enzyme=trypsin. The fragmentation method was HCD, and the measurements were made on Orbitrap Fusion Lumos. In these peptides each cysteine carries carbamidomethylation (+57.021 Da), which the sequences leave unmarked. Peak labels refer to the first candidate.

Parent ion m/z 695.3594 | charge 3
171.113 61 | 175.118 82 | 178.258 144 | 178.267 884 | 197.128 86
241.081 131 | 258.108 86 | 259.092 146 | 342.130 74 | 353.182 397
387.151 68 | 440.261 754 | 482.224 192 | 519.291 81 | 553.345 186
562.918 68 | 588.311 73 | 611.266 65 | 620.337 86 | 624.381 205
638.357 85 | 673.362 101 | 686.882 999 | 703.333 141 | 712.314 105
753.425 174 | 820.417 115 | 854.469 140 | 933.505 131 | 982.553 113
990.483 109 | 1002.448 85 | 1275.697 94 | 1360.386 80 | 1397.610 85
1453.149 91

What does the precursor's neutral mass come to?
2083.056 Da [(m/z − 1.00728) × 3].

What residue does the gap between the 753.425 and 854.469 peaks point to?
Gap: 101.044 | Match: threonine (T) | Residue mass: 101.048

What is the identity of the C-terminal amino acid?
That is arginine (R).

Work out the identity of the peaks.
175.118 → y1
440.261 → y4
553.345 → y5
624.381 → y6
753.425 → y7
854.469 → y8
1275.697 → y13
638.357 → y13++
686.882 → y14++
353.182 → b3
482.224 → b4
611.266 → b5
712.314 → b6
1002.448 → b10-H2O
197.128 → a2
241.081 → internal-EE-H2O
258.108 → internal-QE
259.092 → internal-EE
387.151 → internal-QEE
519.291 → internal-PPGGPL

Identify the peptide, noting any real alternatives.
1. [Gln->pyro-Glu]-QLQEETPPGGPLTEALPPAR [firm]

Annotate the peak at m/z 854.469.
mz=854.469; ion=y8; description=the last 8 residues (TEALPPAR), charge 1+

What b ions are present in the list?
b3, b4, b5 and b6.

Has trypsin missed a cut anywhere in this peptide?
There are none.

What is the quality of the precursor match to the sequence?
The theoretical m/z is 695.3601, which gives an error of -1.1 ppm.